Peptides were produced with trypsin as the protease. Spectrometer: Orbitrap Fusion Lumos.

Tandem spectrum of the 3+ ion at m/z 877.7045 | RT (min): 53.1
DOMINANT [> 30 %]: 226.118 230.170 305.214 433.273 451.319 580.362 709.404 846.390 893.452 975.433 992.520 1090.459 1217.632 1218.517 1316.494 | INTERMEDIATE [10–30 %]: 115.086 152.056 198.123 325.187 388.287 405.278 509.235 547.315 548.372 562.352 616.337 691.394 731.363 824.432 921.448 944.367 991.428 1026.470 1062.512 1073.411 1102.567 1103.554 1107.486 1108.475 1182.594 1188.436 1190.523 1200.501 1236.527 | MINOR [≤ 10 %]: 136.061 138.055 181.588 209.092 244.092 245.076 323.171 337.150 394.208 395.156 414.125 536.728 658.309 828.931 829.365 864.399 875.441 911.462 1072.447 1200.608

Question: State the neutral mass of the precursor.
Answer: Neutral mass: 2630.092 Da; formula: (m/z − 1.00728) × 3.

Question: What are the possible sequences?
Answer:
  [TMTpro]-QNS[Phospho]DDEDQPQVS[Phospho]DEEK[TMTpro] (confident, 99%)

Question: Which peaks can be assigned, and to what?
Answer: int. QP-CO (198.123), int. QP (226.118), int. DQ (244.092), int. DE (245.076), cleaved tag (305.214), int. PQV (325.187), a1 (405.278), b1 (433.273), y1 (451.319), b2 (547.315), y2-H2O (562.352), y2 (580.362), b3-H3PO4 (616.337), y8²⁺ (658.309), y3-H2O (691.394), y3 (709.404), b4-H3PO4 (731.363), y4 (824.432), b5-H3PO4 (846.390), y5-H3PO4 (893.452), b5 (944.367), b6-H3PO4 (975.433), y5 (991.428), y6-H3PO4 (992.520), b6 (1073.411), b7-H3PO4 (1090.459), b7 (1188.436), y8-H3PO4 (1217.632), b8-H3PO4 (1218.517), b8 (1316.494)

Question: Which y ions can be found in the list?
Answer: y1, y2, y3, y4, y5 and y8.